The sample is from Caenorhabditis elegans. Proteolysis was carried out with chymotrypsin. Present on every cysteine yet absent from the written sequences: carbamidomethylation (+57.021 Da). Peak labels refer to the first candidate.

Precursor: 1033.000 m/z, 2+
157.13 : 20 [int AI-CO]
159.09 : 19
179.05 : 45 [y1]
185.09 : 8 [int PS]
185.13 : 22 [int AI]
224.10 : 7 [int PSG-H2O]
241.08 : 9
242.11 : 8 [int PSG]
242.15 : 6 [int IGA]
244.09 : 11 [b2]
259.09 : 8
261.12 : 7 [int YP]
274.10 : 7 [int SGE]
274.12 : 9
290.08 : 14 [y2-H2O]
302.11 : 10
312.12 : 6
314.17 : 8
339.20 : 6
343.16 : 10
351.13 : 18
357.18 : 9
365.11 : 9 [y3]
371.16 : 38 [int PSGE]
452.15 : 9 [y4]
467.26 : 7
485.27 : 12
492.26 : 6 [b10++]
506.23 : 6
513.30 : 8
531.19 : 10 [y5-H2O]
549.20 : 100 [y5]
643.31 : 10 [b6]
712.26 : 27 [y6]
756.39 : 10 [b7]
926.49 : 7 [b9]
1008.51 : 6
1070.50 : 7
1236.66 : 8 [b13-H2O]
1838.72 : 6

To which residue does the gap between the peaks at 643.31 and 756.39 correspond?
That is a gap of 113.08, so it matches leucine or isoleucine (L/I) (residue mass 113.08).

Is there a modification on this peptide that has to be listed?
No reportable modification.

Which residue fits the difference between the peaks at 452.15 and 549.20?
Here the gap is 97.05, a match for proline (P) with its residue mass of 97.05.

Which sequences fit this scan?
NEKGDVIGIGAISVYPSGEC - almost certain, 99%

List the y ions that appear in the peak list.
y1, y3, y4, y5 and y6.

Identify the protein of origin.
DUF1248 domain-containing protein (CELE_ZK1248.5, Q23414), residues 225 to 244.

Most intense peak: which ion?
mz=549.20; ion=y5; description=the last 5 residues (PSGEC), charge 1+

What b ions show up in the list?
b2, b6, b7, b9 and b10.